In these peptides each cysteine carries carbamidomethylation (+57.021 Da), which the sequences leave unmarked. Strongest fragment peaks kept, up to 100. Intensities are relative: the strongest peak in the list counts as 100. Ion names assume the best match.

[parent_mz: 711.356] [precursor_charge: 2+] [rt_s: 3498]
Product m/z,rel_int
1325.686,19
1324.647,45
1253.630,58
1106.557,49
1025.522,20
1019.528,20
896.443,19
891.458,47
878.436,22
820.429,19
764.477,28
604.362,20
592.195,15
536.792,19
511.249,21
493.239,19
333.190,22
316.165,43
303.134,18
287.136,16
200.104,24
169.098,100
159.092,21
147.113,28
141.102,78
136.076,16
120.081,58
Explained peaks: 147.113 (y1 +K), 333.190 (y2 +W), 820.429 (y7), 891.458 (y8 +A), 1019.528 (y9 +Q), 1106.557 (y10 +S), 1253.630 (y11 +F), 1324.647 (y12 +A), 169.098 (b2 +PA), 316.165 (b3 +F), 141.102 (a2), 200.104 (QA internal), 287.136 (SQA internal), 120.081 (immonium F), 159.092 (immonium W)
Potential peptides: {"PAFSQATDLSAWK": 0.99}
Mods: none; Intensity explained: 73%; Observed mass: 1420.697 Da

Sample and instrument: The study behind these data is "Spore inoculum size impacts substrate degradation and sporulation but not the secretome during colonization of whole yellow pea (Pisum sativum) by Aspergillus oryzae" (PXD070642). Organisms in this study: Lathyrus oleraceus and Aspergillus oryzae RIB40. Sample conditions: material: aqueous extract of colonized pea; time: 7 days; medium: whole yellow pea (solid-state fermentation). The digestion used trypsin. For these measurements the instrument was Orbitrap Exploris 480.